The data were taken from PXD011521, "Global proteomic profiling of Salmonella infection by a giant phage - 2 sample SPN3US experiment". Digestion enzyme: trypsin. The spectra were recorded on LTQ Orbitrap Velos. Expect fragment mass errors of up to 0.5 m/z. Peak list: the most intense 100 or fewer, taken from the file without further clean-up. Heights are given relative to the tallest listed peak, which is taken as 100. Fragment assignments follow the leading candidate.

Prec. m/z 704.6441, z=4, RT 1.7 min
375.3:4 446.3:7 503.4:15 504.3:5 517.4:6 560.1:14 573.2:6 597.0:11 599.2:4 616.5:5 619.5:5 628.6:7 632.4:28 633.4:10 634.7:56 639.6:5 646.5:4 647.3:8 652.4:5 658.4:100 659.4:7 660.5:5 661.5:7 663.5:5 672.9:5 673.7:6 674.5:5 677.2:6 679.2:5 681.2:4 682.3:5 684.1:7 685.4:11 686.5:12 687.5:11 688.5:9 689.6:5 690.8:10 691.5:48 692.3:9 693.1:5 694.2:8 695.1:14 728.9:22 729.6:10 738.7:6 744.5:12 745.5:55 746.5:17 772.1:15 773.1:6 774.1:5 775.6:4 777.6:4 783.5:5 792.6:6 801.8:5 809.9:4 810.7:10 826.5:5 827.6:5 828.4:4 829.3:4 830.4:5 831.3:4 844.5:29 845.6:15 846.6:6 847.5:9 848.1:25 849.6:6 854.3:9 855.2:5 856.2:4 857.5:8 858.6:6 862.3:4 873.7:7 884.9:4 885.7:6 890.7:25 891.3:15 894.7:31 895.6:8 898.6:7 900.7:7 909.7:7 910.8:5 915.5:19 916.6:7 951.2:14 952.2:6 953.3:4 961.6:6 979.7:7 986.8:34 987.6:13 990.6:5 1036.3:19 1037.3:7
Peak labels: 503.4 is y4+; 504.3 is y4+ iso1; 560.1 is b10++; 597.0 is b17+++; 632.4 is y5+; 633.4 is y5+ iso1; 634.7 is b18+++; 658.4 is b19+++; 691.5 is b20+++; 729.6 is b13-H2O++; 745.5 is y6+; 746.5 is y6+ iso1; 772.1 is b22+++; 810.7 is b15++; 826.5 is y7-H2O+; 844.5 is y7+; 845.6 is y7+ iso1; 894.7 is b17++; 915.5 is y8+; 916.6 is y8+ iso1; 951.2 is b18++; 986.8 is b19++; 990.6 is b9+; 1036.3 is b20++
Likeliest peptide: LLHSLIAELKPEMSGPALAVIENLEK (confidence 0.99)
Mass error: -3.3 ppm
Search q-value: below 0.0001
Neutral mass: 2814.547 Da